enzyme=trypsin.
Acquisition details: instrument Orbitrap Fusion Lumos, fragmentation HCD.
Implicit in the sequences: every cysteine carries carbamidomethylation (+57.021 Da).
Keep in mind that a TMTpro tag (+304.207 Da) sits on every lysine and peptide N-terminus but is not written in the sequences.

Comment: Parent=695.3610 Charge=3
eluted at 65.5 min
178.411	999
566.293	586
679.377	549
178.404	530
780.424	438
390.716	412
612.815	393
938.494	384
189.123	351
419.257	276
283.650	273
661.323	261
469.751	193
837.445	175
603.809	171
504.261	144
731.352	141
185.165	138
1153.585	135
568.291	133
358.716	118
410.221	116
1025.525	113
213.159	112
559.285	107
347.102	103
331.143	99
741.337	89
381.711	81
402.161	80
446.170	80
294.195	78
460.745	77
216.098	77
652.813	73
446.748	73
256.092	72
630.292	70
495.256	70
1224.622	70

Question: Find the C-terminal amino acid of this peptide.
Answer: Alanine, symbol A.

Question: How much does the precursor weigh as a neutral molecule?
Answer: The value is 2083.061 Da, the product of (m/z − 1.00728) and 3.

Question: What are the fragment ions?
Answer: [(189.123, "y2 +VA"), (419.257, "b1 +N"), (566.293, "b2 +M[Oxidation]"), (679.377, "b3 +I"), (780.424, "b4 +T"), (837.445, "b5 +G"), (938.494, "b6 +T"), (1025.525, "b7 +S"), (1153.585, "b8 +Q"), (1224.622, "b9 +A"), (331.143, "int(CAV)"), (347.102, "int(ADC)"), (402.161, "int(SQAD)"), (446.170, "int(DCAV)")]

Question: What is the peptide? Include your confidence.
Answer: NM[Oxidation]ITGTSQADCAVLIVA
Reliability: confident